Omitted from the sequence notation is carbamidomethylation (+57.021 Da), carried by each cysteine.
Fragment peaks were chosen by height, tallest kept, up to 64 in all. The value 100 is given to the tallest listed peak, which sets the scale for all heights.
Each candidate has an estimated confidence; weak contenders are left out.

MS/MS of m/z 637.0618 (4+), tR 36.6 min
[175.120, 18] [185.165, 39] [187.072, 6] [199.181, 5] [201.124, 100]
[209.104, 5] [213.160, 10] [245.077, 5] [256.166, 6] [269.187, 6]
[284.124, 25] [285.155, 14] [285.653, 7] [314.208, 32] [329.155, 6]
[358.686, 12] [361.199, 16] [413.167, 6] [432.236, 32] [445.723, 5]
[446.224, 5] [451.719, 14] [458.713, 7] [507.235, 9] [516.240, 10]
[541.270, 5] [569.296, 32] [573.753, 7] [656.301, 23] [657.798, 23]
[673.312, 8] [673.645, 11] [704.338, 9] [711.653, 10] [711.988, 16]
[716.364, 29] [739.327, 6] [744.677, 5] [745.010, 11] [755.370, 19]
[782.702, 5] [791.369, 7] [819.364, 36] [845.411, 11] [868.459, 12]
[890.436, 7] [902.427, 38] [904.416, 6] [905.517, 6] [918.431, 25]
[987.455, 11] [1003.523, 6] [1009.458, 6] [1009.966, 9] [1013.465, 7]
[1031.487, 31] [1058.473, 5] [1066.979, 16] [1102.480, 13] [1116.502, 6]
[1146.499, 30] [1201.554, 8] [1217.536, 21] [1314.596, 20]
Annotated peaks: y1 (175.120), y2 (361.199), y3 (432.236), y4 (569.296), y4++ (285.155), y5 (716.364), y5++ (358.686), y6 (845.411), y7 (902.427), y7++ (451.719), y8++ (516.240), y9 (1146.499), y9++ (573.753), y10 (1217.536), y11 (1314.596), y11++ (657.798), y12++ (739.327), y17++ (1009.458), y17+++ (673.312), y18++ (1066.979), y18+++ (711.653), y19++ (1116.502), y19+++ (744.677), b2 (201.124), b3 (314.208), y8-H2O (1013.465), y8-H2O++ (507.235), y18-NH3++ (1058.473), int. LV-CO (185.165), int. AD (187.072), int. HA (209.104), int. LV (213.160), int. DE (245.077), int. PAD (284.124), int. N(+0.98)GR (329.155), int. PADE (413.167), y17+++ 13C (673.645), y18+++ 13C (711.988), y19+++ 13C (745.010), y17++ 13C (1009.966)
Ranking: {"SLLVN(+0.98)GRPTEYPADEGEFHAWR": "fairly confident, 90%"}
Formula: C114H165N31O36; Calculated mass: 2544.2034 Da; Precursor mass error: +5.8 ppm; Share of listed intensity explained: 71%; Protein: Apolipophorins (Q9U943); Protein positions: 2882-2903; Precursor neutral mass: 2544.218 Da; Order not fixed by the main ion series: S1-L2, G6-E10

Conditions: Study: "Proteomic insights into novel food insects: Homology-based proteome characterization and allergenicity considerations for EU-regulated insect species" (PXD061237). The sample: material: dried whole insect powder. Digestion of the proteins employed trypsin. Instrument of acquisition: Q Exactive HF.